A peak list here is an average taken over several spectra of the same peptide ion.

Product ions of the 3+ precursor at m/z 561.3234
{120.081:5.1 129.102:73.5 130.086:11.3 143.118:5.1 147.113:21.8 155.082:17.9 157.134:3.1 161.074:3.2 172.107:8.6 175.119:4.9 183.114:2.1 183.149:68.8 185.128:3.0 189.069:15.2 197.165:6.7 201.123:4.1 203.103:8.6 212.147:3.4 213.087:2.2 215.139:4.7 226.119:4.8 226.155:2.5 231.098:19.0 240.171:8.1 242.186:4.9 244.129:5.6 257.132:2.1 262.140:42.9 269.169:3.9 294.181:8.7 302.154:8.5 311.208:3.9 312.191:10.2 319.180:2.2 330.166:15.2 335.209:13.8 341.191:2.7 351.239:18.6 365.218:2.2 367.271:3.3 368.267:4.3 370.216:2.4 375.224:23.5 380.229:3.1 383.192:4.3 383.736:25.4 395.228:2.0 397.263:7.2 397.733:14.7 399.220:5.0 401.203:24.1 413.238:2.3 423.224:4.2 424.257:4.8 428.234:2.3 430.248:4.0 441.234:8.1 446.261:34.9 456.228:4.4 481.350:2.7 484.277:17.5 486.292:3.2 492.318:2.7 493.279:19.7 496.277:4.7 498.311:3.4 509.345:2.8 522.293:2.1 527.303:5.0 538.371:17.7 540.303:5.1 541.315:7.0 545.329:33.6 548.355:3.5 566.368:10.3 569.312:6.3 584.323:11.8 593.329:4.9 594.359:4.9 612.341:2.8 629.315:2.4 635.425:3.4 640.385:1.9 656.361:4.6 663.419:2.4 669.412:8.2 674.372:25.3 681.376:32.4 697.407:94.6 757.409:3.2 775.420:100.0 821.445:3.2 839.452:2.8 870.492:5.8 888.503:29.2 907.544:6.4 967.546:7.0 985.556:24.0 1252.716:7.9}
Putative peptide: MGLKPGIPLTEVAIDK - very high, 99%
PTMs: none | Molecular formula: C76H132N18O22S | Calculated mass: 1680.9484 Da | Protein: 3-isopropylmalate dehydratase large subunit (leuC, P0A6A6) | Protein positions: 326-341 | Order taken from the database: M1-G2
Ions assigned: y1 = 147.11; y2 = 262.14; y3 = 375.22; y4 = 446.26; y5 = 545.33; y6 = 674.37; y7 = 775.42; y8 = 888.50; y9 = 985.56; y9^2+ = 493.28; y12 = 1252.72; b2 = 189.07; b3 = 302.15; b4 = 430.25; b5 = 527.30; b6 = 584.32; b7 = 697.41; b8^2+ = 397.73; b9 = 907.54; y1-H2O = 129.10; y1-NH3 = 130.09; y2-H2O = 244.13; y6-H2O = 656.36; y7-H2O = 757.41; y8-H2O = 870.49; y9-H2O = 967.55; y9-H2O^2+ = 484.28; y10-NH3^2+ = 541.32; a2 = 161.07; a7 = 669.41; internal PG = 155.08; internal AI-CO = 157.13; internal AI = 185.13; internal TE-CO = 203.10; internal TE-H2O = 213.09; internal LT = 215.14; internal KP = 226.16; internal TE = 231.10; internal LK = 242.19; internal PLT-H2O = 294.18; internal PLT = 312.19; internal TEV = 330.17; internal PGIP = 365.22; internal VAID = 399.22; internal TEVA = 401.20; internal EVAI = 413.24; internal PLTE = 441.23; internal PLTEV = 540.30

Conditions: Species: Escherichia coli. The technique used to fragment the peptides was HCD.